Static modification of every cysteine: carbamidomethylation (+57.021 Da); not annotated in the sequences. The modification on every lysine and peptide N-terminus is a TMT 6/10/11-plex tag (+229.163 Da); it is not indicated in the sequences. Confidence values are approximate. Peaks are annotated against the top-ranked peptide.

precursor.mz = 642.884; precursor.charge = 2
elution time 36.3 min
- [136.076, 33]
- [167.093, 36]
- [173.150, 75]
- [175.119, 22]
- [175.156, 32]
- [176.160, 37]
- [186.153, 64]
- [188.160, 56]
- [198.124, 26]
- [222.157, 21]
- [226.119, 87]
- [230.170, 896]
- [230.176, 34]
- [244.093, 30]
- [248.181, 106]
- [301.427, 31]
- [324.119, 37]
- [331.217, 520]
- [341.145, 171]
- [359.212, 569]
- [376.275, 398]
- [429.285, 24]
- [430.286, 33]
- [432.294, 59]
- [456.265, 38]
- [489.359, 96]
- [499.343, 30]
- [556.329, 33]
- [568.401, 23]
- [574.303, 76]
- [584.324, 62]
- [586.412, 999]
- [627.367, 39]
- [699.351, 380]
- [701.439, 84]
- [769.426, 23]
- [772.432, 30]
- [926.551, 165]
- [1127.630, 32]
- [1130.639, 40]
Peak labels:
y1 +K 376.275
y2 +L 489.359
y3 +P 586.412
y4 +D 701.439
y6 +PQ 926.551
b1 +E 359.212
b2 +P 456.265
b3 +Q 584.324
b4 +D 699.351
y3-H2O 568.401
a1 331.217
a3 556.329
internal PQ-CO 198.124
internal PQ 226.119
internal QD 244.093
internal PQD 341.145
intact tag 230.170
Proposed peptide: EPQDPLK
Confidence in the match: confident
PTMs: only the fixed ones | Chemical formula: C52[13C]8H99N11[15N]2O17 | Precursor neutral mass: 1283.753 Da

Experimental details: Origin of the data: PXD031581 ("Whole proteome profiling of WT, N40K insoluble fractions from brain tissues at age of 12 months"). The biological material was derived from Mus musculus. Sample details: run type: fraction series; material: hippocampus; time: 12 months of age; extract: RIPA-insoluble fraction (8 M urea, 2% SDS); tmt mix: wild type and N40K transgenic; fraction: 29. For digestion, trypsin was used. Acquisition details: instrument Q Exactive HF, fragmentation HCD.